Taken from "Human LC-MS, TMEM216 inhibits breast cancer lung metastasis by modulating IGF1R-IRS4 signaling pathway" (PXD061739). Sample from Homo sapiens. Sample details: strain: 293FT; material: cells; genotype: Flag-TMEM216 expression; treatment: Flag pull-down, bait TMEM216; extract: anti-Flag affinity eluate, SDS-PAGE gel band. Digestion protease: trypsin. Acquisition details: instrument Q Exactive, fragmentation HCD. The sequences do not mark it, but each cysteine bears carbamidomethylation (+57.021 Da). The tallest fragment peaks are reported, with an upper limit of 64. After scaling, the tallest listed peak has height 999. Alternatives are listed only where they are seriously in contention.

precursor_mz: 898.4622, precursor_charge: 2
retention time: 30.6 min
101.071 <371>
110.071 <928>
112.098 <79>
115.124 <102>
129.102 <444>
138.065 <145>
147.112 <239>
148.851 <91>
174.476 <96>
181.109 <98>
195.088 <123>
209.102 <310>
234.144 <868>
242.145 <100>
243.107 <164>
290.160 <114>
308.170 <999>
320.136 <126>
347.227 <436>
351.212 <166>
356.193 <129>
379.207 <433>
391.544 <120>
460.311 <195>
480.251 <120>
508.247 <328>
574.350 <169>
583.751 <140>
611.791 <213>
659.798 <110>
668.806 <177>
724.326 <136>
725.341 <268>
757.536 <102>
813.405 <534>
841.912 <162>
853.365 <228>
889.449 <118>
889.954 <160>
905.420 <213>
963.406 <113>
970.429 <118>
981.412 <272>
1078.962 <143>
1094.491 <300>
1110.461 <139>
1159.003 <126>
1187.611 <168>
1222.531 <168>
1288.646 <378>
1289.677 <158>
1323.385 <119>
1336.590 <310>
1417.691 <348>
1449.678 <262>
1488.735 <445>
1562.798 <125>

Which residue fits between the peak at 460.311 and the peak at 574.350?
The gap is 114.039, which matches asparagine (N), residue mass 114.043.

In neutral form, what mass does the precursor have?
The value is 1794.910 Da, the product of (m/z − 1.00728) and 2.

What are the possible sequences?
LGHAETDEQLQNIISK [high]

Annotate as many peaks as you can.
b3 (308.170), immonium H (110.071), y2 (234.144), y14(2+) (813.405), y13 (1488.735), y1-H2O (129.102), y3 (347.227), b4 (379.207), y11 (1288.646), immonium Q (101.071), y12 (1417.691), b5 (508.247), int HA (209.102), b12 (1336.590), b10 (1094.491), b9 (981.412), b13(2+) (725.341), b13 (1449.678), y1 (147.112), b8 (853.365), b11(2+) (611.791), y4 (460.311), b12(2+) (668.806), y5 (574.350), y10 (1187.611), a4 (351.212), int QN (243.107), y15(2+) (841.912), precursor-NH3(2+) (889.954), b7 (724.326), int LQN (356.193), b14 (1562.798), int GH (195.088), a5 (480.251), precursor-H2O(2+) (889.449), b3-H2O (290.160), b9-H2O (963.406), b12-H2O(2+) (659.798), int HA-CO (181.109)

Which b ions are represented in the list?
b3, b4, b5, b7, b8, b9, b10, b11, b12, b13 and b14.

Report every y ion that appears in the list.
y1, y2, y3, y4, y5, y10, y11, y12, y13, y14 and y15.

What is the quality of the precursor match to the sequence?
The calculated value is m/z 898.4629, and the resulting error is -0.7 ppm.